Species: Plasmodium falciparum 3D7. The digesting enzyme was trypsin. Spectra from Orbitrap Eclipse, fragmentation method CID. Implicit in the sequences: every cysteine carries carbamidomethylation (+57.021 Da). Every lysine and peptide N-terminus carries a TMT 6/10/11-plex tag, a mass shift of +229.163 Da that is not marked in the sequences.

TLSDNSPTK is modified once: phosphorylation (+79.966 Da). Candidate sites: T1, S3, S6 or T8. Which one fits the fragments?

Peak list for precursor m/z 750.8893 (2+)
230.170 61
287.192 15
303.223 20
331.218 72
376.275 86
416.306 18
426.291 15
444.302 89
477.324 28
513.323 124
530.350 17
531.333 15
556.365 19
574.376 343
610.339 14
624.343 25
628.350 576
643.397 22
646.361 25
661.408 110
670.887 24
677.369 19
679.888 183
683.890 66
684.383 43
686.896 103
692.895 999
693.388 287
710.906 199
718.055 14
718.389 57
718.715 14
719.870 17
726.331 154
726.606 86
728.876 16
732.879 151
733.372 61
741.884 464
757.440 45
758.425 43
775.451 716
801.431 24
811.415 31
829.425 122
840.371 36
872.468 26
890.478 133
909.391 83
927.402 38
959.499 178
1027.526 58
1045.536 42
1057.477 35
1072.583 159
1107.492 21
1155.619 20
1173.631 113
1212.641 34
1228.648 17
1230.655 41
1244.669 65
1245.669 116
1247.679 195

b1 at 331.218, b2 at 444.302 and y7 at 1057.477: consistent with S3, not with T1. When tested against b4 at 726.331, y5 at 775.451 and y6 at 890.478, the placement at S3 holds and the placement at S6 does not. S3, not T8, is consistent with y3 at 574.376, b4 at 726.331 and y5 at 775.451. The modification lies on S3, hence TLS[+79.9663]DNSPTK.

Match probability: 99%
What each peak is: 230.170 [whole tag]; 303.223 [a1]; 331.218 [b1]; 376.275 [y1]; 416.306 [a2]; 426.291 [b2-H2O]; 444.302 [b2]; 477.324 [y2]; 513.323 [b3-H3PO4]; 556.365 [y3-H2O]; 574.376 [y3]; 628.350 [b4-H3PO4]; 643.397 [y4-H2O]; 661.408 [y4]; 726.331 [b4]; 741.884 [parent-H2O 2+]; 757.440 [y5-H2O]; 758.425 [y5-NH3]; 775.451 [y5]; 829.425 [b6-H3PO4]; 840.371 [b5]; 872.468 [y6-H2O]; 890.478 [y6]; 909.391 [b6-H2O]; 927.402 [b6]; 959.499 [y7-H3PO4]; 1027.526 [b8-H3PO4]; 1057.477 [y7]; 1072.583 [y8-H3PO4]; 1107.492 [b8-H2O]